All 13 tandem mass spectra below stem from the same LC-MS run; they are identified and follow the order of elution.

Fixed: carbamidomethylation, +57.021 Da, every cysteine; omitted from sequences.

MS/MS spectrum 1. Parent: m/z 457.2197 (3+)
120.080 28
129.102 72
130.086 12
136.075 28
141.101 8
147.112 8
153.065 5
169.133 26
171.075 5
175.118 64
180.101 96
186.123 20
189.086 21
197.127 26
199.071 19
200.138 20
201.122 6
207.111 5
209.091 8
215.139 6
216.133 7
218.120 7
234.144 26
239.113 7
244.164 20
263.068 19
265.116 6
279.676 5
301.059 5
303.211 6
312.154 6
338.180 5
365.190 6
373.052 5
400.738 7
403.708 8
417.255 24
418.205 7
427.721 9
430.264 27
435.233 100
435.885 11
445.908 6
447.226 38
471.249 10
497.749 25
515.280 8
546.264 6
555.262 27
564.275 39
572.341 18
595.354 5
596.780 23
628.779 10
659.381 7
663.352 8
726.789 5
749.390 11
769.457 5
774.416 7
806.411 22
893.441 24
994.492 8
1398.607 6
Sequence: LM(+15.99)DTSGGKEPYR
Match confidence: very high, 99%
Other possibilities: none close
Protein match: Glucosidase 2 subunit alpha (ROT2, P38138); Protein positions: 283-294; Precursor neutral mass: 1368.637 Da
Interpreted peaks: 136.075 immonium Y, 175.118 y1, 197.127 b2-CH4SO, 218.120 y3²⁺, 312.154 b3-CH4SO, 338.180 y2, 403.708 y7²⁺, 418.205 y3-NH3, 435.233 y3, 435.885 p-CH4SO³⁺, 447.226 y8²⁺, 497.749 y9²⁺, 546.264 y4-H2O, 555.262 y10²⁺, 564.275 y4, 596.780 y11-CH4SO²⁺, 628.779 y11²⁺, 749.390 y6, 806.411 y7, 893.441 y8, 994.492 y9

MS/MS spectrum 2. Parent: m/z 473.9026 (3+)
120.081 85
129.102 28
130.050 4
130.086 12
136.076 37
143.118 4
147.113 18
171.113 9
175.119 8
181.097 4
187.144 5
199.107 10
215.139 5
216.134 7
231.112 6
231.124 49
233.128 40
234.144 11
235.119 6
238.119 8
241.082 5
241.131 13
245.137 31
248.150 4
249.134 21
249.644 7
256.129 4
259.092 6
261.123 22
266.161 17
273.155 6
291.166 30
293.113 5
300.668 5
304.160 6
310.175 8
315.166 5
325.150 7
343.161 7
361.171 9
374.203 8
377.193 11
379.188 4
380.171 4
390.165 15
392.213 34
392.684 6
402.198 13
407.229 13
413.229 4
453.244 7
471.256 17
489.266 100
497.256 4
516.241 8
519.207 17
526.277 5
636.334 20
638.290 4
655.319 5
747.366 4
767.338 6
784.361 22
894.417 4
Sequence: KHPYEEFPTGSK
Match confidence: very high, 99%
Other possibilities: none close
Protein match: RNA-binding protein VTS1 (VTS1, Q08831); Protein positions: 2-13; Precursor neutral mass: 1418.686 Da
Interpreted peaks: 120.081 immonium F, 129.102 y1-H2O, 130.086 y1-NH3, 136.076 immonium Y, 147.113 y1, 171.113 int. PT-CO, 181.097 int. PT-H2O, 199.107 int. PT, 216.134 y2-H2O, 233.128 int. PY-CO, 234.144 y2, 235.119 int. HP, 238.119 int. PTG-H2O, 241.082 int. EE-H2O, 245.137 y5²⁺, 248.150 b2-H2O, 249.134 b2-NH3, 256.129 int. PTG, 259.092 int. EE, 261.123 int. PY, 266.161 b2, 273.155 y3-H2O, 291.166 y3, 293.113 int. YE, 343.161 int. PTGS, 374.203 y4-H2O, 390.165 int. PYE, 392.213 y4, 392.684 b6²⁺, 471.256 y5-H2O, 489.266 y5, 519.207 int. PYEE, 526.277 b4, 636.334 y6, 638.290 b5-NH3, 655.319 b5, 747.366 y7-H2O, 767.338 b6-NH3, 784.361 b6, 894.417 y8

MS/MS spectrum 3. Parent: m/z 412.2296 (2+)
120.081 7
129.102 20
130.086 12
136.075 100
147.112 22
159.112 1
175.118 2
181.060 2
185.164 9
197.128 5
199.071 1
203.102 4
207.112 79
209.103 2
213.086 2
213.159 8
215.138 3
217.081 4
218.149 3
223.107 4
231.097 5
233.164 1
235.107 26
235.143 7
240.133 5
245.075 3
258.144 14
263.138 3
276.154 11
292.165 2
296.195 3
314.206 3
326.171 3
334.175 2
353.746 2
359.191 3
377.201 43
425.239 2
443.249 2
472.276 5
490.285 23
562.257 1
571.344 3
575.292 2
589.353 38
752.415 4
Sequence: AYVITEK
Match confidence: high, 90%
Other possibilities: none close
Protein match: Nucleoporin NUP170 (NUP170, P38181); Protein positions: 379-385; Precursor neutral mass: 822.445 Da
Interpreted peaks: 129.102 y1-H2O, 130.086 y1-NH3, 136.075 immonium Y, 147.112 y1, 185.164 int. VI-CO, 197.128 int. IT-H2O, 203.102 int. TE-CO, 207.112 a2, 213.086 int. TE-H2O, 213.159 int. VI, 215.138 int. IT, 231.097 int. TE, 235.107 b2, 235.143 int. YV-CO, 258.144 y2-H2O, 263.138 int. YV, 276.154 y2, 296.195 int. VIT-H2O, 314.206 int. VIT, 334.175 b3, 359.191 y3-H2O, 377.201 y3, 443.249 int. VITE, 472.276 y4-H2O, 490.285 y4, 571.344 y5-H2O, 589.353 y5, 752.415 y6

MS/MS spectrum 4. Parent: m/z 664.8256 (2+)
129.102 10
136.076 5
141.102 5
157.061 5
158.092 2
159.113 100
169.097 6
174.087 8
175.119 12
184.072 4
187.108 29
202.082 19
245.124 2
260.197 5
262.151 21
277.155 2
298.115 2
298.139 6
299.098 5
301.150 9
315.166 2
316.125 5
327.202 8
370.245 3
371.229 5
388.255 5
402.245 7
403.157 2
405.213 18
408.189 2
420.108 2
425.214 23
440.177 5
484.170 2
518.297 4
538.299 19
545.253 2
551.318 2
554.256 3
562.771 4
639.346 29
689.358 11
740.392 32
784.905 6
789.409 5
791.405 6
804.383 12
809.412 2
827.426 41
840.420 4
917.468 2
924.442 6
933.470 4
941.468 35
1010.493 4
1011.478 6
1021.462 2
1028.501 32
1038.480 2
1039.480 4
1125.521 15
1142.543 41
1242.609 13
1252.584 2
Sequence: SVNSNSTTLYSR
Match confidence: very high, 99%
Other possibilities: none close
Protein match: Guanine-nucleotide exchange factor YEL1 (YEL1, P34225); Protein positions: 303-314; Precursor neutral mass: 1327.637 Da
Interpreted peaks: 136.076 immonium Y, 158.092 y1-NH3, 159.113 a2, 169.097 b2-H2O, 174.087 int. NS-CO, 175.119 y1, 184.072 int. NS-H2O, 187.108 b2, 202.082 int. NS, 245.124 y2-NH3, 262.151 y2, 277.155 int. LY, 298.115 int. NSN-H2O, 301.150 b3, 316.125 int. NSN, 403.157 int. NSNS, 405.213 y7-H2O²⁺, 408.189 y3-NH3, 425.214 y3, 538.299 y4, 562.771 y10-H2O²⁺, 639.346 y5, 740.392 y6, 809.412 y7-H2O, 827.426 y7, 924.442 y8-NH3, 941.468 y8, 1010.493 y9-H2O, 1011.478 y9-NH3, 1028.501 y9, 1125.521 y10-NH3, 1142.543 y10

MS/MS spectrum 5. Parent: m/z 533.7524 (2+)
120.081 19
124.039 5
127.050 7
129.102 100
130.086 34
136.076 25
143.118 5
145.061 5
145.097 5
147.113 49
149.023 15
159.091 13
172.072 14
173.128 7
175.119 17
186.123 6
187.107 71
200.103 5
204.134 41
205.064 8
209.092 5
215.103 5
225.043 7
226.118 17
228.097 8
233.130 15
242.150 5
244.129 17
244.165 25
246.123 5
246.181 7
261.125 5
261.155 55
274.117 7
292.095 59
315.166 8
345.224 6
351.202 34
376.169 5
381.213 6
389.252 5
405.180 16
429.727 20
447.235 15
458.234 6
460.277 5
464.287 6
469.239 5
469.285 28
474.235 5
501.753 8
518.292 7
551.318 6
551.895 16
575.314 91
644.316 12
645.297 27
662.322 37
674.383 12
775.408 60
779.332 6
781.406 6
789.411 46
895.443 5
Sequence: SGM(+15.99)LQSWNK
Match confidence: very high, 99%
Other possibilities: none close
Protein match: Beta-glucan synthesis-associated protein KRE6 (KRE6, P32486); Protein positions: 393-401; Precursor neutral mass: 1065.490 Da
Interpreted peaks: 127.050 b2-H2O, 129.102 y1-H2O, 130.086 y1-NH3, 145.061 b2, 147.113 y1, 159.091 immonium W, 228.097 b3-CH4SO, 244.129 y2-NH3, 261.155 y2, 292.095 b3, 405.180 b4, 447.235 y3, 469.239 b5-CH4SO, 501.753 p-CH4SO²⁺, 644.316 y5-H2O, 645.297 y5-NH3, 662.322 y5, 775.408 y6

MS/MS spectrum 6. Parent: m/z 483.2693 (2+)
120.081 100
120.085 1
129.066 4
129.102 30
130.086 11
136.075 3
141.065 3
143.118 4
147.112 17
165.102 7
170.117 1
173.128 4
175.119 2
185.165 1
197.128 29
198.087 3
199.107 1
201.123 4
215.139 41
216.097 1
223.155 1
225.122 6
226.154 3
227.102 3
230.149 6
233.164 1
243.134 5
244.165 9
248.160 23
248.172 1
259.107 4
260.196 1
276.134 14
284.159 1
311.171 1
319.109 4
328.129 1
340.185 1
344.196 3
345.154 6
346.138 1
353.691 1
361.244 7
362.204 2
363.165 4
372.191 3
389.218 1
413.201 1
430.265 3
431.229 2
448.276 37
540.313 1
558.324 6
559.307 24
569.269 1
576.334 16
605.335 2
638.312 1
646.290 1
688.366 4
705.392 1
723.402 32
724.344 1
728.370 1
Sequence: ELFQSLTK
Match confidence: very high, 99%
Other possibilities: none close
Protein match: Sec sixty-one protein homolog (SSH1, P38353); Protein positions: 114-121; Precursor neutral mass: 964.524 Da
Interpreted peaks: 120.081 immonium F, 129.102 y1-H2O, 130.086 y1-NH3, 147.112 y1, 173.128 int. SL-CO, 198.087 int. QS-H2O, 201.123 int. SL, 215.139 a2, 216.097 int. QS, 225.122 b2-H2O, 230.149 y2-H2O, 243.134 b2, 248.160 y2, 276.134 int. FQ, 345.154 int. FQS-H2O, 353.691 y6-NH3²⁺, 361.244 y3, 362.204 y6²⁺, 363.165 int. FQS, 372.191 b3-H2O, 389.218 int. LFQ, 430.265 y4-H2O, 448.276 y4, 558.324 y5-H2O, 559.307 y5-NH3, 576.334 y5, 705.392 y6-H2O, 723.402 y6

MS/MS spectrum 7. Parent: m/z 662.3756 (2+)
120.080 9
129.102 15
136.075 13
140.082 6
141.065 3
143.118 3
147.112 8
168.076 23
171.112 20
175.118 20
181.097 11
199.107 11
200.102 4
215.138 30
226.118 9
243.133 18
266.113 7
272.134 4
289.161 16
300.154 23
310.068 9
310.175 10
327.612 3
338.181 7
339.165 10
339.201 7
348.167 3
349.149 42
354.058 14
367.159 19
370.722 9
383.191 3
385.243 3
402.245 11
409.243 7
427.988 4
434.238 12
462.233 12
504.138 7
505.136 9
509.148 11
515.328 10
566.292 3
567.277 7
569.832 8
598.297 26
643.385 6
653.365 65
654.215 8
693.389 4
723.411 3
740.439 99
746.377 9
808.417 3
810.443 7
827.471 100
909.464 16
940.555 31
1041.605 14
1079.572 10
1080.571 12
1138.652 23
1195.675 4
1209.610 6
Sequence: QGPTLSPQLINR
Match confidence: very high, 99%
Other possibilities: none close
Protein match: Nucleus export protein BRL1 (BRL1, P38770); Protein positions: 35-46; Precursor neutral mass: 1322.737 Da
Interpreted peaks: 168.076 b2-H2O, 171.112 int. PT-CO, 175.118 y1, 181.097 int. PT-H2O, 199.107 int. PT, 215.138 int. TL, 226.118 int. PQ, 266.113 b3-NH3, 272.134 y2-NH3, 289.161 y2, 339.201 int. PQL, 367.159 b4-NH3, 370.722 y6²⁺, 402.245 y3, 515.328 y4, 566.292 b6-H2O, 567.277 b6-NH3, 569.832 y10²⁺, 643.385 y5, 653.365 p-H2O²⁺, 723.411 y6-NH3, 740.439 y6, 810.443 y7-NH3, 827.471 y7, 940.555 y8, 1041.605 y9, 1138.652 y10, 1195.675 y11
Further peaks fit a co-eluting peptide: IEGLTDNAVVYK, charge 2, m/z 661.35; its peaks: 147.112 y1, 243.133 b2, 300.154 b3, 310.175 y2, 409.243 y3, 693.389 y6, 808.417 y7, 909.464 y8, 1079.572 y10

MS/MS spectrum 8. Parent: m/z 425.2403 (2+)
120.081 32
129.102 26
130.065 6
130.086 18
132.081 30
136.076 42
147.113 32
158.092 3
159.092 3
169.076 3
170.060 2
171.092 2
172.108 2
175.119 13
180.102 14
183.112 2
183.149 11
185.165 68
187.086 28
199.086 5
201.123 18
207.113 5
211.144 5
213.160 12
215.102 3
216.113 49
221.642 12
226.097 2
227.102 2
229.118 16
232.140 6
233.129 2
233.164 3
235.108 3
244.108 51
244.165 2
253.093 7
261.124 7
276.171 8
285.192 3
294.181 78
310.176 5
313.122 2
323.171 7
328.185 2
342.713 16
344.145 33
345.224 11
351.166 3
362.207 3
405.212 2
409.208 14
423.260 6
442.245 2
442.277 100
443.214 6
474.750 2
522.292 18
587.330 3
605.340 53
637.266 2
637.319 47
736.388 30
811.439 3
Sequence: IVDLDFK
Match confidence: very high, 99%
Other possibilities: none close
Protein match: Protein ERP3 (ERP3, Q12403); Protein positions: 111-117; Precursor neutral mass: 848.466 Da
Interpreted peaks: 120.081 immonium F, 129.102 y1-H2O, 130.086 y1-NH3, 147.113 y1, 185.165 a2, 213.160 b2, 276.171 y2-H2O, 294.181 y2, 310.176 b3-H2O, 328.185 b3, 344.145 int. DLD, 409.208 y3, 423.260 b4-H2O, 443.214 int. VDLD, 522.292 y4, 637.319 y5, 736.388 y6

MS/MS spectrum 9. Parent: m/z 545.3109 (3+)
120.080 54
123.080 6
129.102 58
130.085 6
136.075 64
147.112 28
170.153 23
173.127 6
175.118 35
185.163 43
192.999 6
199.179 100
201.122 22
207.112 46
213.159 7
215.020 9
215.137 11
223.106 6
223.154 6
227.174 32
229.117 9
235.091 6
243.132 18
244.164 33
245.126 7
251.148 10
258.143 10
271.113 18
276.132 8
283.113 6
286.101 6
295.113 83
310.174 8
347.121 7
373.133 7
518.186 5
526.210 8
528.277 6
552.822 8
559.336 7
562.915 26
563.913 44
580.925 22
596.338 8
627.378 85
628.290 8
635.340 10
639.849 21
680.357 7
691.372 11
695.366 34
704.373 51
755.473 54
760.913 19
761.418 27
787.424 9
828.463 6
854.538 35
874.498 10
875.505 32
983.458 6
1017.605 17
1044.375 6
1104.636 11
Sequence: ILESSSYVKPLLER
Match confidence: very high, 99%
Other possibilities: none close
Protein match: ERAD-associated E3 ubiquitin-protein ligase DOA10 (SSM4, P40318); Protein positions: 796-809; Precursor neutral mass: 1632.911 Da
Interpreted peaks: 136.075 immonium Y, 175.118 y1, 199.179 a2, 215.137 int. LE-CO, 227.174 b2, 243.132 int. LE, 552.822 y9²⁺, 596.338 y10²⁺, 627.378 y5, 639.849 y11²⁺, 695.366 y12-H2O²⁺, 704.373 y12²⁺, 755.473 y6, 760.913 y13²⁺, 761.418 y13²⁺+i, 854.538 y7, 1017.605 y8, 1104.636 y9

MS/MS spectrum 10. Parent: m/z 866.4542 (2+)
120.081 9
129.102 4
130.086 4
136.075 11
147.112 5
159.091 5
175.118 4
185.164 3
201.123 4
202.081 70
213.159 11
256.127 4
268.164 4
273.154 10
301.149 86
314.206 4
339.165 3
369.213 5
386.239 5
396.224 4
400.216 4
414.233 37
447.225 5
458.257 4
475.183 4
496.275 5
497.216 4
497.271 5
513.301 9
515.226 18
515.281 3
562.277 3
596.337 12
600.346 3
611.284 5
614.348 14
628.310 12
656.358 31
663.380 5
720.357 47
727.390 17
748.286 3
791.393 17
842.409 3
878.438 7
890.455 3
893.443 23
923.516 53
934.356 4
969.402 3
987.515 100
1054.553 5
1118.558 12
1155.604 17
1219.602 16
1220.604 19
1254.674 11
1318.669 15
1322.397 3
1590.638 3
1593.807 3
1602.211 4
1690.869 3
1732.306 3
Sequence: SNVLVTMPVAPTM(+15.99)EVK
Match confidence: very high, 99%
Other possibilities: none close
Protein match: Nucleoporin POM152 (POM152, P39685); Protein positions: 605-620; Precursor neutral mass: 1730.894 Da
Interpreted peaks: 129.102 y1-H2O, 130.086 y1-NH3, 147.112 y1, 185.164 int. VL-CO, 201.123 int. VT, 202.081 b2, 213.159 int. VL, 268.164 int. PVA, 273.154 a3, 301.149 b3, 314.206 int. LVT, 369.213 int. VAPT, 386.239 a4, 396.224 b4-H2O, 414.233 b4, 458.257 y4-CH4SO, 475.183 int. PTM(+15.99)E, 496.275 b5-NH3, 513.301 b5, 596.337 b6-H2O, 614.348 b6, 656.358 y6-CH4SO, 720.357 y6, 791.393 y7, 890.455 y8, 923.516 y9-CH4SO, 987.515 y9, 1054.553 y10-CH4SO, 1118.558 y10, 1155.604 y11-CH4SO, 1219.602 y11, 1220.604 y11+i, 1254.674 y12-CH4SO, 1318.669 y12

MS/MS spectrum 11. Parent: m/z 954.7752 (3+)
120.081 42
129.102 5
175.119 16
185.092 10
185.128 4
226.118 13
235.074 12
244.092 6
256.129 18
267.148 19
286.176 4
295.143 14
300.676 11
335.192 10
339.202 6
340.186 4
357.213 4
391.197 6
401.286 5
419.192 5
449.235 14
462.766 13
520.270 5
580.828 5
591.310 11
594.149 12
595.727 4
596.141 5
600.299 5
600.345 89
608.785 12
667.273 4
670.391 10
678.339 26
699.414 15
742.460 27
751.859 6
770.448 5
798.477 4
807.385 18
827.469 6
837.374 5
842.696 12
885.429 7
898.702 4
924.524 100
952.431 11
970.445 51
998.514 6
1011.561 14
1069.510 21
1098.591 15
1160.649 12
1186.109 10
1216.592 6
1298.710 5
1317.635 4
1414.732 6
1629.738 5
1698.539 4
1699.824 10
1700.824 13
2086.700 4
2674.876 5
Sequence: LATAVGENEISDSEETFVYESAANSTK
Match confidence: very high, 99%
Other possibilities: none close
Protein match: Vacuolar segregation protein 7 (VAC7, P53950); Protein positions: 433-459; Precursor neutral mass: 2861.304 Da
Interpreted peaks: 120.081 immonium F, 129.102 y1-H2O, 185.128 b2, 286.176 b3, 335.192 y3, 339.202 b4-H2O, 357.213 b4, 449.235 y4, 520.270 y5, 591.310 y6, 678.339 y7, 807.385 y8, 885.429 b9, 952.431 y9-H2O, 970.445 y9, 998.514 b10, 1069.510 y10, 1216.592 y11, 1317.635 y12

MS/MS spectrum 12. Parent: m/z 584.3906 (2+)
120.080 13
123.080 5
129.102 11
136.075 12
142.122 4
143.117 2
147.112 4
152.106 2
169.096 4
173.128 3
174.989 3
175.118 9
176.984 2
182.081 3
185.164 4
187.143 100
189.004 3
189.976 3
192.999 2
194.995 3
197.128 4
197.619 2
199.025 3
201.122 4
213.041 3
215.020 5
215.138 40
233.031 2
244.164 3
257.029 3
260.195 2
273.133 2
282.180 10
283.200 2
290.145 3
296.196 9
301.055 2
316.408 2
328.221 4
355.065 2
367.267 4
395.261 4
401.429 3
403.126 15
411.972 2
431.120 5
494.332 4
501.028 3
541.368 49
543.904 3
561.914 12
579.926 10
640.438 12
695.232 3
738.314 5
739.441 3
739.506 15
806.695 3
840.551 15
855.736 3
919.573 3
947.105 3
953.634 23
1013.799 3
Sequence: TILTVVPALIK
Match confidence: very high, 99%
Other possibilities: none close
Protein match: U3 small nucleolar RNA-associated protein 10 (UTP10, P42945); Protein positions: 986-996; Precursor neutral mass: 1166.767 Da
Interpreted peaks: 129.102 y1-H2O, 147.112 y1, 169.096 int. PA, 173.128 int. TV-CO, 187.143 a2, 197.128 b2-H2O, 201.122 int. TV, 215.138 b2, 260.195 y2, 282.180 int. PAL, 296.196 int. VVP, 328.221 b3, 395.261 int. PALI, 541.368 y5, 640.438 y6, 739.506 y7, 840.551 y8, 953.634 y9

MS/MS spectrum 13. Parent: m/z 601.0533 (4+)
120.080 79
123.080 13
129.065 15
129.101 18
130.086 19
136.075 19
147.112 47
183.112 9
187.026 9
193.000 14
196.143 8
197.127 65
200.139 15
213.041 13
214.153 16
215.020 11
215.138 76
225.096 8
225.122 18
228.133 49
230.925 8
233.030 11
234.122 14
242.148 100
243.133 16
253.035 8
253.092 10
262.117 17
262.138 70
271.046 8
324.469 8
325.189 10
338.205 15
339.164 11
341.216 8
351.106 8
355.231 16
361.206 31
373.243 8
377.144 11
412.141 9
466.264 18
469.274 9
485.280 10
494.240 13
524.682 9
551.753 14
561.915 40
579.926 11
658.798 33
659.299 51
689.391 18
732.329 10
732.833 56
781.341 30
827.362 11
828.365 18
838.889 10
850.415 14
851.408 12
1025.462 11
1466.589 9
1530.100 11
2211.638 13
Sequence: EILQLNLNFDVDHSDSSLVDK
Match confidence: high, 90%
Other possibilities: none close
Protein match: Dolichyl-diphosphooligosaccharide--protein glycosyltransferase subunit SWP1 (SWP1, Q02795); Protein positions: 153-173; Precursor neutral mass: 2400.184 Da
Interpreted peaks: 120.080 immonium F, 129.101 y1-H2O, 130.086 y1-NH3, 147.112 y1, 215.138 a2, 225.122 b2-H2O, 243.133 b2, 262.138 y2, 338.205 b3-H2O, 341.216 int. LNL, 355.231 int. ILQ, 361.206 y3, 377.144 int. NFD, 466.264 b4-H2O, 469.274 int. LQLN, 494.240 y9²⁺, 551.753 y10²⁺, 658.798 y12²⁺, 659.299 y12²⁺+i, 732.329 y13²⁺, 850.415 y8

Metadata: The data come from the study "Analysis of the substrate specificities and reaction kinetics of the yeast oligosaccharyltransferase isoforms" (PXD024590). Biological source: Saccharomyces cerevisiae. The study compares the two isoforms of the yeast oligosaccharyltransferase complex, containing either Ost3p or Ost6p, purified from engineered strains that express only one isoform. Mass spectrometry of the purified complexes measured glycosylation site occupancy (after EndoH treatment) and site-specific glycan profiles on the complex glycoproteins Stt3p, Wbp1p and Ost1p. Kinetic assays with synthetic peptides and lipid-linked oligosaccharides were done separately by UPLC. Protease used: trypsin. The mass spectrometer used was Q Exactive, with HCD as the fragmentation method.